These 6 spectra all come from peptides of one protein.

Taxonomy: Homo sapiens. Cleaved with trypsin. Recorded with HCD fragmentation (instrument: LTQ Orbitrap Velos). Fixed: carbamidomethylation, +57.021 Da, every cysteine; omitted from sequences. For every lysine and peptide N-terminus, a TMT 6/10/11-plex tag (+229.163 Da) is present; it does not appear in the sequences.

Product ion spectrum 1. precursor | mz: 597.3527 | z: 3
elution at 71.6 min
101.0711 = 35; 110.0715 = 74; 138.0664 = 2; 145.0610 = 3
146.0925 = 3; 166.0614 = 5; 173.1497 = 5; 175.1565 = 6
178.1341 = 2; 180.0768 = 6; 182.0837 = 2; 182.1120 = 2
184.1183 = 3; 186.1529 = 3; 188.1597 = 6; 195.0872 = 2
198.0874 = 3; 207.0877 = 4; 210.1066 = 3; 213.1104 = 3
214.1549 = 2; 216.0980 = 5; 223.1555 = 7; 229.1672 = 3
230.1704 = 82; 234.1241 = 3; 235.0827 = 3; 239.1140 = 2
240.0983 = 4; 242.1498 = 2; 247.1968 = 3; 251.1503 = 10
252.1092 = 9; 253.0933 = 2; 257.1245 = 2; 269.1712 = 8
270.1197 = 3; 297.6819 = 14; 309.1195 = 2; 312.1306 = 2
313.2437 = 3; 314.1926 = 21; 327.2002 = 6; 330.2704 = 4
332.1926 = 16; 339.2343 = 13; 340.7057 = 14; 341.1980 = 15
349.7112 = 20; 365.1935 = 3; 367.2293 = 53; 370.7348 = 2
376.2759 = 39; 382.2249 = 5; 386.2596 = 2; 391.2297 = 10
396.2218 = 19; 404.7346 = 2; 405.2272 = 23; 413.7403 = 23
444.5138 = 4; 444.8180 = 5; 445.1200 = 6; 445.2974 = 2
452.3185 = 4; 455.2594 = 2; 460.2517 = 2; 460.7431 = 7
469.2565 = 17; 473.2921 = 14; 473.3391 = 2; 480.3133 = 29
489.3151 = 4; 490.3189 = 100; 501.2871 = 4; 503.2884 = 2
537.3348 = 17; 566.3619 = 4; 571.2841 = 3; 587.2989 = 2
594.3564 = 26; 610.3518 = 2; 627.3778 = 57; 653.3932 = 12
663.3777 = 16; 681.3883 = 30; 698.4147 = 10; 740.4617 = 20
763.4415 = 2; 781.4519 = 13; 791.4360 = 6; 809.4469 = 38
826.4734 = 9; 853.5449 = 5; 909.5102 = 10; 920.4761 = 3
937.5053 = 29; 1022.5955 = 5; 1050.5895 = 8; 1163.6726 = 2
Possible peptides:
1. HLGGSQQLLHNK (confidence 99%)
Fragment assignments:
mz,ion
490.3189,y2
230.1704,intact tag
110.0715,imm(H)
627.3778,y3
367.2293,b1
376.2759,y1
809.4469,b6
101.0711,imm(Q)
681.3883,b5
480.3133,b2
937.5053,b7
594.3564,b4
405.2272,b6++
314.1926,y3++
740.4617,y4
396.2218,b6-H2O++
537.3348,b3
469.2565,b7++
663.3777,b5-H2O
332.1926,b5-H2O++
341.1980,b5++
473.2921,y2-NH3
297.6819,b4++
781.4519,a6
339.2343,a1
653.3932,a5
909.5102,a7
251.1503,LH internal
252.1092,HN internal
269.1712,b3++
1050.5895,b8
223.1555,LH-CO internal
460.7431,b7-NH3++
791.4360,b6-H2O
216.0980,SQ internal
853.5449,y5
1022.5955,a8
452.3185,a2
566.3619,a4
184.1183,b1++
365.1935,LHN internal
920.4761,b7-NH3
145.0610,GS internal
198.0874,SQ-H2O internal
1163.6726,b9
460.2517,b7-H2O++
214.1549,QL-CO internal
370.7348,y4++
610.3518,y3-NH3
257.1245,QQ internal
242.1498,QL internal

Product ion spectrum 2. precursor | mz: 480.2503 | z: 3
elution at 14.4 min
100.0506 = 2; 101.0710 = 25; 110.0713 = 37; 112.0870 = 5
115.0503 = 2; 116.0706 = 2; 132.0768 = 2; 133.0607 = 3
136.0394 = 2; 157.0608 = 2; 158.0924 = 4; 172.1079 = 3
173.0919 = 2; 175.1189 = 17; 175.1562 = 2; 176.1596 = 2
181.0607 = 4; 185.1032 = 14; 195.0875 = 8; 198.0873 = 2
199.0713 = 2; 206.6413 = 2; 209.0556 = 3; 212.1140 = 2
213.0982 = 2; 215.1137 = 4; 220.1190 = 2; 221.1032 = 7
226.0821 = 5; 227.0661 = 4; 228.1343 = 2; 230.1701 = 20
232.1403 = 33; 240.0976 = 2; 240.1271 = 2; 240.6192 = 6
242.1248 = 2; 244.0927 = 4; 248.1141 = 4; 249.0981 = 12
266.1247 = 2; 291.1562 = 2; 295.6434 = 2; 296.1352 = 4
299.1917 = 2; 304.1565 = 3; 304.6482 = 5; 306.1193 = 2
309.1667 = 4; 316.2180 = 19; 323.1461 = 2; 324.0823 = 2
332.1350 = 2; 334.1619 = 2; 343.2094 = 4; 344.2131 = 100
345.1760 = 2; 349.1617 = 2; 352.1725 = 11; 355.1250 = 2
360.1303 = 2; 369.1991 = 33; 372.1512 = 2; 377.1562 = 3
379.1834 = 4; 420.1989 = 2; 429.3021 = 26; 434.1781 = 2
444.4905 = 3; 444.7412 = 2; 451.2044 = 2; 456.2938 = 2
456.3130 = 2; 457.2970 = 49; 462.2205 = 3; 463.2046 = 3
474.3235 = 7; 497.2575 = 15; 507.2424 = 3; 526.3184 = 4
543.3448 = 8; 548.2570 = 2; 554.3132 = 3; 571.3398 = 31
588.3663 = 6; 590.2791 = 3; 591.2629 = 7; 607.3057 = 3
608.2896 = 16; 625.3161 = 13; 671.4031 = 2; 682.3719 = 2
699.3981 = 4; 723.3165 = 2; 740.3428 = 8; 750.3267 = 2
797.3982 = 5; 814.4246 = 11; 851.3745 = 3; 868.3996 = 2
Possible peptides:
1. NLNQDQQHGR (confidence 99%)
Fragment assignments:
mz,ion
344.2131,b1
457.2970,b2
110.0713,imm(H)
369.1991,y3
232.1403,y2
571.3398,b3
429.3021,a2
101.0710,imm(Q)
230.1701,intact tag
316.2180,a1
175.1189,y1
608.2896,y5-NH3
497.2575,y4
185.1032,y3++
625.3161,y5
352.1725,y3-NH3
814.4246,b5
740.3428,y6
195.0875,HG internal
543.3448,a3
240.6192,y4-NH3++
304.6482,y5-NH3++
112.0870,imm(R-NH3)
797.3982,b5-NH3
158.0924,y1-NH3
699.3981,b4
244.0927,QD internal
215.1137,y2-NH3
851.3745,y7-NH3
554.3132,b3-NH3
671.4031,a4
266.1247,QH internal
323.1461,QHG internal
451.2044,QQHG internal
723.3165,y6-NH3
228.1343,LN internal
372.1512,QDQ internal
868.3996,y7
682.3719,b4-NH3

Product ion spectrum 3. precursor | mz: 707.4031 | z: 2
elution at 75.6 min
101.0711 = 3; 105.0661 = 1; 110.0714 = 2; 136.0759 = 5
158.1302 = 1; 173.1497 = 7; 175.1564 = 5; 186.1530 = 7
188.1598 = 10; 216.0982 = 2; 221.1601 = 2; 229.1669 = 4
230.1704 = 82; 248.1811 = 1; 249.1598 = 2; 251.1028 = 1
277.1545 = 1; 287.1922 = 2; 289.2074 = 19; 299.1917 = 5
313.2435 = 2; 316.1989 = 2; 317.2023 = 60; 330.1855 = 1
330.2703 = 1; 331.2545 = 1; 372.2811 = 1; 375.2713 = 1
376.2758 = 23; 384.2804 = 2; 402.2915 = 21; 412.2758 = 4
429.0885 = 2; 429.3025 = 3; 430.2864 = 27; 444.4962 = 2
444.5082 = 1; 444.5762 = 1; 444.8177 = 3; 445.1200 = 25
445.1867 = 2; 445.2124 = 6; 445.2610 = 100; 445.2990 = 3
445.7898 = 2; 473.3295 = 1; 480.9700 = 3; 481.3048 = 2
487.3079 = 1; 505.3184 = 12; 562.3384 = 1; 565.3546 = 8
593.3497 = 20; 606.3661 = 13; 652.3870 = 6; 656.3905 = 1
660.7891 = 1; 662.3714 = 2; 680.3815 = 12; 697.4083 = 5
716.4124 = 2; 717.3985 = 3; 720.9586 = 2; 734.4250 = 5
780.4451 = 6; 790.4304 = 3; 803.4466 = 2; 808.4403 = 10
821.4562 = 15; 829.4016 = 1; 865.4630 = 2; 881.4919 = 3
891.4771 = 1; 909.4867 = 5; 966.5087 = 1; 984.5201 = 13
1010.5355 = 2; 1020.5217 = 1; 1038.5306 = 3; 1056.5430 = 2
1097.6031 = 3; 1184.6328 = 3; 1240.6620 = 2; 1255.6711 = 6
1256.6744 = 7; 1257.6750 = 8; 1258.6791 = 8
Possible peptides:
1. SIYSQTEK (confidence 99%)
Fragment assignments:
mz,ion
230.1704,intact tag
317.2023,b1
430.2864,b2
376.2758,y1
402.2915,a2
593.3497,b3
289.2074,a1
821.4562,y5
984.5201,y6
606.3661,y3
680.3815,b4
505.3184,y2
808.4403,b5
565.3546,a3
780.4451,a5
652.3870,a4
734.4250,y4
136.0759,imm(Y)
909.4867,b6
412.2758,b2-H2O
717.3985,y4-NH3
881.4919,a6
790.4304,b5-H2O
1097.6031,y7
1038.5306,b7
101.0711,imm(Q)
216.0982,SQ internal
662.3714,b4-H2O
249.1598,IY-CO internal
716.4124,y4-H2O
1010.5355,a7
803.4466,y5-H2O
891.4771,b6-H2O
487.3079,y2-H2O
966.5087,y6-H2O
277.1545,IY internal
1020.5217,b7-H2O
251.1028,YS internal

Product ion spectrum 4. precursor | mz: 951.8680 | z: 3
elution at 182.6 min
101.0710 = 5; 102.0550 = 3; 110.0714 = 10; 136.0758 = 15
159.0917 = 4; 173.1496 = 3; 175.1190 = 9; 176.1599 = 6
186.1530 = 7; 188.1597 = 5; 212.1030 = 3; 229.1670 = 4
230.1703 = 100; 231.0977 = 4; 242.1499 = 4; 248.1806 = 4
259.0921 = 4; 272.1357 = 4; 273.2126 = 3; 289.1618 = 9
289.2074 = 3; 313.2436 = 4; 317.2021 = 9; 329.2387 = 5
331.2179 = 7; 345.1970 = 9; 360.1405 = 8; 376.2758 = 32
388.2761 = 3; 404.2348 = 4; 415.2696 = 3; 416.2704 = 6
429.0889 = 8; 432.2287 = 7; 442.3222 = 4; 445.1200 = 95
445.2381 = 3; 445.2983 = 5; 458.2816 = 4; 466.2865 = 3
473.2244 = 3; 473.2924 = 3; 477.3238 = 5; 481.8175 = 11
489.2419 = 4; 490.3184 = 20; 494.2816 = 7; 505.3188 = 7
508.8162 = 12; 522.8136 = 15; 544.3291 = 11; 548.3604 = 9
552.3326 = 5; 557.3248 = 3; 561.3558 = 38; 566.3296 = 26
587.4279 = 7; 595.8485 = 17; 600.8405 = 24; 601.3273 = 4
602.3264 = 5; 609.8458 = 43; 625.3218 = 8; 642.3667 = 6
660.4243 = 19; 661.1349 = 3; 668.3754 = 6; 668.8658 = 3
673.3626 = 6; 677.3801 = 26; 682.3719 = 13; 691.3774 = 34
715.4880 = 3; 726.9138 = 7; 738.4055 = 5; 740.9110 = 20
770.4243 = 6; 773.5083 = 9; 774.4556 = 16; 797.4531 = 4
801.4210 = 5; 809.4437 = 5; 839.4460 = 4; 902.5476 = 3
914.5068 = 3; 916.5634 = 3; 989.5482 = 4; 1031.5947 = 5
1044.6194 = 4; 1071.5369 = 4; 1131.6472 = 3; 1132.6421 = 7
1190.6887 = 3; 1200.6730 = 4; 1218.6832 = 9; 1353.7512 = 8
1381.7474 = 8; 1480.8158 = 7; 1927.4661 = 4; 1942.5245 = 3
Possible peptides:
1. KQGGSQSSYVLQTEELVANK (confidence 99%)
Fragment assignments:
mz,ion
230.1703,intact tag
609.8458,b8++
561.3558,y3
691.3774,b9++
376.2758,y1
566.3296,b7++
600.8405,b8-H2O++
740.9110,b10++
490.3184,y2
660.4243,y4
136.0758,imm(Y)
522.8136,b6++
682.3719,b9-H2O++
544.3291,y3-NH3
1218.6832,b8
773.5083,y5
1381.7474,b9
1353.7512,a9
360.1405,TEE internal
587.4279,b1
1480.8158,b10
1132.6421,y8
1031.5947,y7
101.0710,imm(Q)
231.0977,TE internal
797.4531,b11++
601.3273,b8-NH3++
242.1499,LQ internal
1200.6730,b8-H2O
259.0921,EE internal
1044.6194,b6
715.4880,b2
473.2244,TEEL internal
473.2924,y2-NH3
1131.6472,b7
1190.6887,a8
102.0550,imm(E)
557.3248,b7-H2O++
415.2696,b4++
902.5476,y6
916.5634,b5

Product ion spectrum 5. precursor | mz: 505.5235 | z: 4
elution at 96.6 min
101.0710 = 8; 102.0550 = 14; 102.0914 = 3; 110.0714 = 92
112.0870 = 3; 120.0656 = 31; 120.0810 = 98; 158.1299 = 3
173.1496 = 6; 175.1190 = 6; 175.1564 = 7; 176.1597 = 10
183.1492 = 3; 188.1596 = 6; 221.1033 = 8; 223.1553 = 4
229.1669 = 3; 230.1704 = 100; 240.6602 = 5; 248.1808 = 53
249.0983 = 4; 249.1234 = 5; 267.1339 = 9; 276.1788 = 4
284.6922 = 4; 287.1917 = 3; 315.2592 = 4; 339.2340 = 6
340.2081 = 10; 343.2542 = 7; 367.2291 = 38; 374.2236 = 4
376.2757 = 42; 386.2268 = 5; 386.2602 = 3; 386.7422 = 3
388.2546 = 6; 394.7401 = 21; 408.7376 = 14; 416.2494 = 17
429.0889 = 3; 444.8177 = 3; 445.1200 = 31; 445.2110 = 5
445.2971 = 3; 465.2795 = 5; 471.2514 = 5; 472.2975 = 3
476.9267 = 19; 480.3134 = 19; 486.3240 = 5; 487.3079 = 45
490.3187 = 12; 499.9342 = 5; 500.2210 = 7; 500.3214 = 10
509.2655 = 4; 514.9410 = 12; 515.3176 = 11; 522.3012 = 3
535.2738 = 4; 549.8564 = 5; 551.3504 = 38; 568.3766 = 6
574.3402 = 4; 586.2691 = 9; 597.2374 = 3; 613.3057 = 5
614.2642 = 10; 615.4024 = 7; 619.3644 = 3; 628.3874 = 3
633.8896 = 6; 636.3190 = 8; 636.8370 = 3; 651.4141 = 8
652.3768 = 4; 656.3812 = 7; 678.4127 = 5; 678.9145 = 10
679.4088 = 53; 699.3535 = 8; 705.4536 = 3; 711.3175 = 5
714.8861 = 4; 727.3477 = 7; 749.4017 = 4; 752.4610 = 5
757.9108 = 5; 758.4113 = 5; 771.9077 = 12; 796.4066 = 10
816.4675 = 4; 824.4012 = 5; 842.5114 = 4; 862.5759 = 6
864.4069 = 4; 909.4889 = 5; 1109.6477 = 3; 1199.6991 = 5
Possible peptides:
1. HLAQHLNNDRNPLFT (confidence 99%)
Fragment assignments:
mz,ion
230.1704,intact tag
120.0810,imm(F)
110.0714,imm(H)
679.4088,b4
367.2291,b1
551.3504,b3
120.0656,y1
480.3134,b2
476.9267,b10+++
408.7376,b5++
102.0550,y1-H2O
771.9077,b11++
514.9410,b11+++
340.2081,b4++
267.1339,y2
651.4141,a4
101.0710,imm(Q)
500.2210,NNDR internal
339.2340,a1
465.2795,b6++
249.1234,y2-H2O
240.6602,b2++
816.4675,b5
276.1788,b3++
714.8861,b10++
112.0870,imm(R-NH3)
636.8370,b9++
522.3012,b7++

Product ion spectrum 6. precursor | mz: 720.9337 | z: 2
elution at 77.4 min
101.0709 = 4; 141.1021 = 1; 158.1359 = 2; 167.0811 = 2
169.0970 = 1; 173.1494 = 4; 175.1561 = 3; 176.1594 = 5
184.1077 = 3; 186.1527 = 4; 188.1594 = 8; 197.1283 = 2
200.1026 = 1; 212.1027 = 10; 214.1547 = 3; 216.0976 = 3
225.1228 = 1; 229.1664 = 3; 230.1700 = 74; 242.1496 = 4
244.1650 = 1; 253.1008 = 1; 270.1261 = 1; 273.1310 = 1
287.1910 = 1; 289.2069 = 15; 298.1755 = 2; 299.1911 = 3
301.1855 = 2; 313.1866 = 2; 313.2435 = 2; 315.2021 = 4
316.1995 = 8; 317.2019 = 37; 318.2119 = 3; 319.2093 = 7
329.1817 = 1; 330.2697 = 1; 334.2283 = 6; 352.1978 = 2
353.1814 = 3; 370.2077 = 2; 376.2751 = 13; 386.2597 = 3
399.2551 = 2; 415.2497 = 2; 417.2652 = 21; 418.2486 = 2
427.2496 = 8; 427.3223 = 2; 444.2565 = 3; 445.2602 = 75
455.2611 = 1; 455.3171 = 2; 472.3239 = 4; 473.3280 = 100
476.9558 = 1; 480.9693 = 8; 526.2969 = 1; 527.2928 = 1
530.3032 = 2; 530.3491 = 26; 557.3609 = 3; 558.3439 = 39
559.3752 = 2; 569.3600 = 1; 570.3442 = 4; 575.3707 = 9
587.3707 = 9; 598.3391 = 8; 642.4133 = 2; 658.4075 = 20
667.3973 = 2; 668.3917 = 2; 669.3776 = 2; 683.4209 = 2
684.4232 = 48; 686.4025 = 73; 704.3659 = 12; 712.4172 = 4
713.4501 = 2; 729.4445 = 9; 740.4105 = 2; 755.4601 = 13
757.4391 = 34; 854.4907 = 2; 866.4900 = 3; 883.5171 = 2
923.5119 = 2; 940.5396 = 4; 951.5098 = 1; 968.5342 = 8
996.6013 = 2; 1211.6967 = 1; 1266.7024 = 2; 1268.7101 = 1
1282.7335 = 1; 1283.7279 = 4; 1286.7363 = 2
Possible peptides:
1. SQIQAPNPK (confidence 99%)
Fragment assignments:
mz,ion
473.3280,y2
445.2602,b2
230.1700,intact tag
686.4025,b4
684.4232,y4
558.3439,b3
317.2019,b1
757.4391,b5
530.3491,a3
417.2652,a2
658.4075,a4
289.2069,a1
755.4601,y5
376.2751,y1
212.1027,PN internal
587.3707,y3
729.4445,a5
427.2496,b2-H2O
968.5342,b7
242.1496,QI internal
712.4172,p-NH3++
570.3442,y3-NH3
101.0709,imm(Q)
940.5396,a7
866.4900,y6-NH3
214.1547,QI-CO internal
184.1077,PN-CO internal
883.5171,y6
996.6013,y7
313.1866,IQA internal
667.3973,y4-NH3
740.4105,b5-NH3
668.3917,b4-H2O
669.3776,b4-NH3
455.3171,y2-H2O
854.4907,b6
370.2077,QIQ internal
141.1021,AP-CO internal
569.3600,y3-H2O
169.0970,AP internal
951.5098,b7-NH3
200.1026,QA internal

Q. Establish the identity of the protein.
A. Semenogelin-1 (SEMG1, P04279).

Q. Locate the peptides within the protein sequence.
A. HLGGSQQLLHNK (99-110), KQGGSQSSYVLQTEELVANK (186-205), NLNQDQQHGR (272-281), SIYSQTEK (373-380), SQIQAPNPK (386-394), HLAQHLNNDRNPLFT (448-462).

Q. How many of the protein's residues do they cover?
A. Coverage = 74/462 residues = 16%.